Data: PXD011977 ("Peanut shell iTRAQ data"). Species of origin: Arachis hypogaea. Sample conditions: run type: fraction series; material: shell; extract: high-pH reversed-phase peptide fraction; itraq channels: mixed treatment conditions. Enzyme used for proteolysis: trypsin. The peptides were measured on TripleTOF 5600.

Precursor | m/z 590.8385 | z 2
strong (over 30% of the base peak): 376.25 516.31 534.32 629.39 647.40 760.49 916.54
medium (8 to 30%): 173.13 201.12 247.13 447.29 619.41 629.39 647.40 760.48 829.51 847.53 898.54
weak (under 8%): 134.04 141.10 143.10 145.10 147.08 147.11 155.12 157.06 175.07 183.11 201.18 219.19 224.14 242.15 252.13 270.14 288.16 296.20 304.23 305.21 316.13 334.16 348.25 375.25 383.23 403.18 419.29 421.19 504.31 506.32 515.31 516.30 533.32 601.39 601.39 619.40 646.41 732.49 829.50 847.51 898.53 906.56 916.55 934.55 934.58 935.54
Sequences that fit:
#1 (+304.21)-AASILSSLD (prob. 99%)
Modifications: an iTRAQ 8-plex tag on the N-terminus
Monoisotopic mass: 1179.6654 Da
Error: -2.5 ppm
Protein: Protein disulfide-isomerase (Ahy_A07g033739, A0A445C9Y8)
Taxon: Arachis hypogaea
Precursor neutral mass: 1179.662 Da
Ions assigned:
| m/z | ion |
|---|---|
| 134.04 | y1 |
| 147.08 | internal SS-CO |
| 157.06 | internal SS-H2O |
| 173.13 | internal SI-CO |
| 175.07 | internal SS |
| 183.11 | internal SI-H2O |
| 201.12 | internal SI |
| 247.13 | y2 |
| 270.14 | internal LSS-H2O |
| 288.16 | internal LSS |
| 334.16 | y3 |
| 348.25 | a1 |
| 376.25 | b1 |
| 403.18 | y4-H2O |
| 419.29 | a2 |
| 421.19 | y4 |
| 447.29 | b2 |
| 506.32 | a3 |
| 516.31 | b3-H2O |
| 534.32 | b3 |
| 619.41 | a4 |
| 629.39 | b4-H2O |
| 647.40 | b4 |
| 732.49 | a5 |
| 760.48 | b5 |
| 829.51 | b6-H2O |
| 847.51 | b6 |
| 906.56 | a7 |
| 916.54 | b7-H2O |
| 934.55 | b7 |